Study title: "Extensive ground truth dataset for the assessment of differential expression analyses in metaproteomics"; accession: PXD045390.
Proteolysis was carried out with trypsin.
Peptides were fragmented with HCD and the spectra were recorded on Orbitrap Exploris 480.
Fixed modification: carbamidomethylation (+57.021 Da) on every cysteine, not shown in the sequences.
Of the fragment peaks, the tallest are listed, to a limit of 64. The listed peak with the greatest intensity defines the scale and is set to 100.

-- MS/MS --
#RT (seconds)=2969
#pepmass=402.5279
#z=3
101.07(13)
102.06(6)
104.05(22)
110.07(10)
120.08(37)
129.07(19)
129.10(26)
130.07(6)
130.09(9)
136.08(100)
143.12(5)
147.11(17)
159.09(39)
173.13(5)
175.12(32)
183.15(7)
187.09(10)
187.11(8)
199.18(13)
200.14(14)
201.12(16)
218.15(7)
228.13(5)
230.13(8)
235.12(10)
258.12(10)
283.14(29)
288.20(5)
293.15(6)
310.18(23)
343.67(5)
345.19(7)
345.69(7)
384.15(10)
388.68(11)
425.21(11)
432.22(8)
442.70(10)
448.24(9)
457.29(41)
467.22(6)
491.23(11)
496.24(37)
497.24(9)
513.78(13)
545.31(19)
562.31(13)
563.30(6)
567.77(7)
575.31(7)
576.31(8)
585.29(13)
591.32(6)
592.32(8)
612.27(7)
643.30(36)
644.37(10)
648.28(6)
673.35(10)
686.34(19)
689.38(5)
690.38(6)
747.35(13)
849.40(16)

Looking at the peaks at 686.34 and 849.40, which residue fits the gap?
It works out to 163.06, which fits tyrosine (Y) (residue mass 163.06).

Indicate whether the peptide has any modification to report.
Modifications to report: none.

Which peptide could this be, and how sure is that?
AGDIYTHLCR
Conf.: 0.99

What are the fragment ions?
ion	m/z
a2	101.07
immonium H	110.07
b2	129.07
immonium Y	136.08
y1	175.12
y4(2+)	293.15
y5(2+)	343.67
y6(2+)	425.21
y3	448.24
y9(2+)	567.77
y4	585.29
y5	686.34
y6	849.40

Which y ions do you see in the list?
y1, y3, y4, y5, y6 and y9.

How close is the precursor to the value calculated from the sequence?
Expected m/z 402.5292; deviation -3.3 ppm.